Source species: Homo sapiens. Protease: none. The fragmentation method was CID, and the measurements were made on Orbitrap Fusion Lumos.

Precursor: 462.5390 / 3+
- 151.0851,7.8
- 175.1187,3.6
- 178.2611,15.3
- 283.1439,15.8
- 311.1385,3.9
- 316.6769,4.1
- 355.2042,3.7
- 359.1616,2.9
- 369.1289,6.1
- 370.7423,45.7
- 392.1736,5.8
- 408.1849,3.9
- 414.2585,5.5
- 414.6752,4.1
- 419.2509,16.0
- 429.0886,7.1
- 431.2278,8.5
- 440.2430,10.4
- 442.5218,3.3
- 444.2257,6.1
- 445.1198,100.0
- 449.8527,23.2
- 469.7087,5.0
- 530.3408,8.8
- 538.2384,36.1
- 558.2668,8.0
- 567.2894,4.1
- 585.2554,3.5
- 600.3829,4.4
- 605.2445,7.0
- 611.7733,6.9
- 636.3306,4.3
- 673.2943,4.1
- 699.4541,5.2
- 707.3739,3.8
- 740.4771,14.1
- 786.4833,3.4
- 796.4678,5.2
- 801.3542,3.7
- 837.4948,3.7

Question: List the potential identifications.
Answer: YFHHQDGYRY
Estimated probability: 99%

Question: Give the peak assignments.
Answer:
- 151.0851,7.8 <n/a>
- 175.1187,3.6 <n/a>
- 178.2611,15.3 <n/a>
- 283.1439,15.8 <a2>
- 311.1385,3.9 <b2>
- 316.6769,4.1 <n/a>
- 355.2042,3.7 <n/a>
- 359.1616,2.9 <y8(3+)>
- 369.1289,6.1 <n/a>
- 370.7423,45.7 <n/a>
- 392.1736,5.8 <y6-H2O(2+)>
- 408.1849,3.9 <y9(3+)>
- 414.2585,5.5 <n/a>
- 414.6752,4.1 <b6(2+)>
- 419.2509,16.0 <n/a>
- 429.0886,7.1 <n/a>
- 431.2278,8.5 <n/a>
- 440.2430,10.4 <n/a>
- 442.5218,3.3 <n/a>
- 444.2257,6.1 <n/a>
- 445.1198,100.0 <n/a>
- 449.8527,23.2 <n/a>
- 469.7087,5.0 <y7(2+)>
- 530.3408,8.8 <n/a>
- 538.2384,36.1 <y8(2+)>
- 558.2668,8.0 <y4>
- 567.2894,4.1 <n/a>
- 585.2554,3.5 <b4>
- 600.3829,4.4 <n/a>
- 605.2445,7.0 <n/a>
- 611.7733,6.9 <y9(2+)>
- 636.3306,4.3 <n/a>
- 673.2943,4.1 <y5>
- 699.4541,5.2 <n/a>
- 707.3739,3.8 <n/a>
- 740.4771,14.1 <n/a>
- 786.4833,3.4 <n/a>
- 796.4678,5.2 <n/a>
- 801.3542,3.7 <y6>
- 837.4948,3.7 <n/a>